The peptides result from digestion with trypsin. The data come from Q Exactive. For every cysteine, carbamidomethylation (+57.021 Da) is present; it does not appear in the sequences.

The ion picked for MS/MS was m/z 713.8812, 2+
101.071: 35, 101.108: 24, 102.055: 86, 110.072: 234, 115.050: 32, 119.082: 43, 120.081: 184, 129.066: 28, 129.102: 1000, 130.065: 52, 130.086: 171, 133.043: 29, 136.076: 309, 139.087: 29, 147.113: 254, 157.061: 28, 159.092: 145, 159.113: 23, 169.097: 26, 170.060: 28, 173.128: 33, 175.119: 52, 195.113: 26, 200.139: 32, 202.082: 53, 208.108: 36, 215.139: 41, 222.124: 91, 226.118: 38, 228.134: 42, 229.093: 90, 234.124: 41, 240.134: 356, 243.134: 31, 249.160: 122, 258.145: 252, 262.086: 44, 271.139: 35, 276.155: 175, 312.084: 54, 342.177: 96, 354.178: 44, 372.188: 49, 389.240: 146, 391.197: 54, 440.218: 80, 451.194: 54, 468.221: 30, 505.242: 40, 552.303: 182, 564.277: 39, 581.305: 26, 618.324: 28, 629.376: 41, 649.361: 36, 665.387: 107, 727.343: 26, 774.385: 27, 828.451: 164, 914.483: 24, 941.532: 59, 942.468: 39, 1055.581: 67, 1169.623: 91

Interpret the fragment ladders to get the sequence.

The precursor m/z of 713.8812 at charge 2+ translates to a neutral mass of 1425.748 Da.

y fragments, read from the C-terminus, starting with one water and one proton (19.018):
y1 147.113: +128.095 = K
y2 276.155: +129.042 = E
y3 389.240: +113.085 = L/I
y4 552.303: +163.063 = Y
y5 665.387: +113.084 = L/I
y6 828.451: +163.064 = Y
y7 941.532: +113.081 = L/I
y8 1055.581: +114.049 = N
y9 1169.623: +114.042 = N
From: last y ion; to: whole peptide (MH+); difference: 257.13 = tentatively A + W, or E + K, or R + T, order unknown

Starting from a proton (1.007), the b series reads from the N-terminus:
b2 258.145: +257.138 = tentatively E + K, or R + T, order unknown
b3 372.188: +114.043 = N

These steps get as far as [257.138]NNLYLYLEK, leaving the gaps open. Mass does not tell L from I, so L stands for either.

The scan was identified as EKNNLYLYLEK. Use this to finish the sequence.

The gap of 257.138 is EK, calculated 257.138.
Total: 1425.750 Da calculated, 1425.748 Da from the precursor.

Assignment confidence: 0.99
Annotation: 101.108 immonium K, 102.055 a1, 129.102 y1-H2O, 130.086 y1-NH3, 136.076 immonium Y, 147.113 y1, 200.139 internal-NL-CO, 215.139 internal-LE-CO, 228.134 internal-NL, 229.093 internal-NN, 240.134 b2-H2O, 243.134 internal-LE, 258.145 b2, 276.155 y2, 342.177 internal-NNL, 354.178 b3-H2O, 372.188 b3, 389.240 y3, 391.197 internal-NLY, 440.218 internal-YLY, 468.221 b4-H2O, 505.242 internal-NNLY, 552.303 y4, 581.305 b5-H2O, 649.361 y10^2, 665.387 y5, 828.451 y6, 941.532 y7, 1055.581 y8, 1169.623 y9